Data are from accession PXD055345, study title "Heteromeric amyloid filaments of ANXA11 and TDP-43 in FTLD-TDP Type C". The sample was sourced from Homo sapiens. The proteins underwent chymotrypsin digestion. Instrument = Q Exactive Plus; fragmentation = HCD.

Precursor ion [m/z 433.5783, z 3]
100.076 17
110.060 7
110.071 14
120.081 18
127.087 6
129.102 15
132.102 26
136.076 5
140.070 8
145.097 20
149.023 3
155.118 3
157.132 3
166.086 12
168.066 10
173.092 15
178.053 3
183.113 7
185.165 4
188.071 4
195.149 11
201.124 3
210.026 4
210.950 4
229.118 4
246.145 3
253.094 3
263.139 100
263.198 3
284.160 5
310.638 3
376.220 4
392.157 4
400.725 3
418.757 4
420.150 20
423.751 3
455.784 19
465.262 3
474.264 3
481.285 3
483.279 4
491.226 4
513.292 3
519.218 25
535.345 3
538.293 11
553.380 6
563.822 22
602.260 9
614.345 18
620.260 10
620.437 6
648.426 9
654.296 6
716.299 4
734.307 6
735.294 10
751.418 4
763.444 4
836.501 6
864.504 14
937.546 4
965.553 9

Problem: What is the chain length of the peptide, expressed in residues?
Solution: It has 11 residues.

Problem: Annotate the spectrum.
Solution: 166.09 y1, 263.14 y2, 376.22 y3, 455.78 y7^2, 513.29 y8^2, 563.82 y9^2, 614.35 y10^2, 173.09 b2, 145.10 a2, 246.15 a3, 201.12 internal-DI-CO, 229.12 internal-DI, 535.35 internal-IRKH, 110.07 imm H, 120.08 imm F

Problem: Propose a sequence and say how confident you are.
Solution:
  ATTDIRKHLPF, 99%

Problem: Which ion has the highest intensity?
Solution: The m/z 263.139 peak is y2, meaning the last 2 residues (PF), charge 1+.

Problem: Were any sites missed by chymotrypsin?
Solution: None were missed.

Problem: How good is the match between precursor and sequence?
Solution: m/z calculated: 433.5787. Resulting error: -0.9 ppm.

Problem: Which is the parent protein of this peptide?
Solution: Glycogenin-1 (GYG1, P46976), residues 175 to 185.